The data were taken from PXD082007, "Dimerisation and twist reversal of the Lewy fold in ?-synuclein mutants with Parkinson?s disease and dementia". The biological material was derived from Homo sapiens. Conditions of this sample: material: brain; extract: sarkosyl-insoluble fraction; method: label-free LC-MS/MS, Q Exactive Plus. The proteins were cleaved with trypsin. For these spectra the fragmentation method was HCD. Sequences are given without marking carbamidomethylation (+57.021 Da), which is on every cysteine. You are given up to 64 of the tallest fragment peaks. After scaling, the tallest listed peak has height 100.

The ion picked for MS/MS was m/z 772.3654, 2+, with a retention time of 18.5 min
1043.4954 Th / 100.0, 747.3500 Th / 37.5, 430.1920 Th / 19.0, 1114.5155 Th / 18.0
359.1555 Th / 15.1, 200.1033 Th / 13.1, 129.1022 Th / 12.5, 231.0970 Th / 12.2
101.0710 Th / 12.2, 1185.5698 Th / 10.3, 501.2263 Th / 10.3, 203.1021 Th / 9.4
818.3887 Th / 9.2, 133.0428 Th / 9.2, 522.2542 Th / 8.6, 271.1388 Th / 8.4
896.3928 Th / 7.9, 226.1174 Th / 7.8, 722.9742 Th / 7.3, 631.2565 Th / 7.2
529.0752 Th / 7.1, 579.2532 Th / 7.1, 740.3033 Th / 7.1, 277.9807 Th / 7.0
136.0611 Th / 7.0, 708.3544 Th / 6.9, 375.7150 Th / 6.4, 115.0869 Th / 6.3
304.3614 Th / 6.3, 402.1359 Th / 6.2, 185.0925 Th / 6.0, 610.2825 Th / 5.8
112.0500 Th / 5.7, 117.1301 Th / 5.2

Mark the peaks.
| m/z | ion |
|---|---|
| 579.25 | y5 |
| 747.35 | y7 +PA |
| 818.39 | y8 +A |
| 1043.50 | y10 +PQ |
| 522.25 | y10++ |
| 1185.57 | y12 +AA |
| 231.10 | b2 +TE |
| 359.16 | b3 +Q |
| 430.19 | b4 +A |
| 501.23 | b5 +A |
| 129.10 | y1-H2O |
| 203.10 | a2 |
| 200.10 | internal QA |
| 226.12 | internal PQ |
| 271.14 | internal QAA |
| 101.07 | Imm-Q |

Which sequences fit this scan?
TEQAAPQAPASSEEK
Confidence in the match: 99%

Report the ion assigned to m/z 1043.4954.
Peak at m/z 1043.4954, assigned y10: the last 10 residues (PQAPASSEEK), charge 1+.

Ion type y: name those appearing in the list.
y5, y7, y8, y10 and y12.